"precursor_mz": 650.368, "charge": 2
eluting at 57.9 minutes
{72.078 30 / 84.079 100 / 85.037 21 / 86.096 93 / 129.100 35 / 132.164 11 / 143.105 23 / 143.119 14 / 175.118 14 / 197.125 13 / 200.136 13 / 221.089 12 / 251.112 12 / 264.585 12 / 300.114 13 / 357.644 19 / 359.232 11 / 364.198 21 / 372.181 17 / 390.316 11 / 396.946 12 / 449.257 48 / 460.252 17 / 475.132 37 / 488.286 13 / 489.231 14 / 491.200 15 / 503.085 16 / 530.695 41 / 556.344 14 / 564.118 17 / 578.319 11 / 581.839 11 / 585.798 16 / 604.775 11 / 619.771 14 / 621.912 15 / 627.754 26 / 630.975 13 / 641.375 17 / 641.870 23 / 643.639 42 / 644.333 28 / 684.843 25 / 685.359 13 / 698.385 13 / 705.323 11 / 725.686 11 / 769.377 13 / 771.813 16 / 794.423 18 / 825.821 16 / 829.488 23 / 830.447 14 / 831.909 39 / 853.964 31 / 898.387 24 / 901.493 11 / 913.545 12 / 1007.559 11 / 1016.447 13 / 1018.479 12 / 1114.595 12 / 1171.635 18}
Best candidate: KGADVLVEALER
Estimated confidence: 99%
Alternative assignments: n/a
Monoisotopic mass: 1298.7194 Da
Cleavages seen: 6 of 11
From protein: Acetolactate synthase (L484_001099, W9R5V6)
Neutral mass: 1298.721 Da
Marked peaks:
{72.078 30 [imm. V] / 84.079 100 [?] / 85.037 21 [?] / 86.096 93 [imm. L/I] / 129.100 35 [?] / 132.164 11 [?] / 143.105 23 [?] / 143.119 14 [?] / 175.118 14 [y1] / 197.125 13 [?] / 200.136 13 [?] / 221.089 12 [?] / 251.112 12 [?] / 264.585 12 [?] / 300.114 13 [?] / 357.644 19 [?] / 359.232 11 [?] / 364.198 21 [?] / 372.181 17 [b4] / 390.316 11 [?] / 396.946 12 [?] / 449.257 48 [?] / 460.252 17 [?] / 475.132 37 [?] / 488.286 13 [y4] / 489.231 14 [?] / 491.200 15 [?] / 503.085 16 [?] / 530.695 41 [?] / 556.344 14 [?] / 564.118 17 [?] / 578.319 11 [?] / 581.839 11 [?] / 585.798 16 [?] / 604.775 11 [?] / 619.771 14 [?] / 621.912 15 [?] / 627.754 26 [?] / 630.975 13 [?] / 641.375 17 [?] / 641.870 23 [?] / 643.639 42 [?] / 644.333 28 [?] / 684.843 25 [?] / 685.359 13 [?] / 698.385 13 [y6-18] / 705.323 11 [?] / 725.686 11 [?] / 769.377 13 [?] / 771.813 16 [?] / 794.423 18 [?] / 825.821 16 [?] / 829.488 23 [y7] / 830.447 14 [?] / 831.909 39 [?] / 853.964 31 [?] / 898.387 24 [?] / 901.493 11 [?] / 913.545 12 [?] / 1007.559 11 [?] / 1016.447 13 [?] / 1018.479 12 [?] / 1114.595 12 [y10] / 1171.635 18 [y11]}

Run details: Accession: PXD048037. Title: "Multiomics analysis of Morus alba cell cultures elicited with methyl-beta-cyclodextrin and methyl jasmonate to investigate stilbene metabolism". Organism: Morus alba. Sample details: material: suspension culture cells; extract: total protein, phenol extraction, tryptic digest; treatment: control (unelicited); time: 24 h. Proteins were cut into peptides with trypsin. Measured on 6550 iFunnel Q-TOF LC/MS (CID).